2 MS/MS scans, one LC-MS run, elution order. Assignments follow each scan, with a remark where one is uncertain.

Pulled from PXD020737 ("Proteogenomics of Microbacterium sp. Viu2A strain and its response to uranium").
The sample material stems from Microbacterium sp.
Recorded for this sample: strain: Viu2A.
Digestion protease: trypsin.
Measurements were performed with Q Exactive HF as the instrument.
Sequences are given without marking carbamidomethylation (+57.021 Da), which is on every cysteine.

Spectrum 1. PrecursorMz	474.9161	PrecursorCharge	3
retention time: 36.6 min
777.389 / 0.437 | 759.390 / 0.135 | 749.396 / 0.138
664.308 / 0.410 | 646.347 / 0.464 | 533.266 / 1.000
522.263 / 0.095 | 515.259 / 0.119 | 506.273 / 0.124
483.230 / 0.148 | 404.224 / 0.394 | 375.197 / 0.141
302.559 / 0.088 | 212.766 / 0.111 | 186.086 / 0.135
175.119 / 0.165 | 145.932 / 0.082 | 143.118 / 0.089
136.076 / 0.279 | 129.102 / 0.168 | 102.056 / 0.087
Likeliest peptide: unassigned

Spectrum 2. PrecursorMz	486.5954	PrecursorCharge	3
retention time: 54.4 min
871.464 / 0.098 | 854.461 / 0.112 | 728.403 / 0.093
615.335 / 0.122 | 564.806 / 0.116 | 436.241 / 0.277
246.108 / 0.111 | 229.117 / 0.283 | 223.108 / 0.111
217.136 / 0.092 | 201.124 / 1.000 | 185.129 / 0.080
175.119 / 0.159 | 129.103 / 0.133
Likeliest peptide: DLTGSIPAGSDLRR
Probability: 0.80
Other contenders: DITGTVPAGSDLRR (0.05)
Different peptides fit this precursor.
Interpreted peaks under the best match:
175.12  y1
871.46  y8
436.24  y8++
564.81  y11++
615.34  y12++
229.12  b2
854.46  y8-NH3
201.12  a2
246.11  internal TGS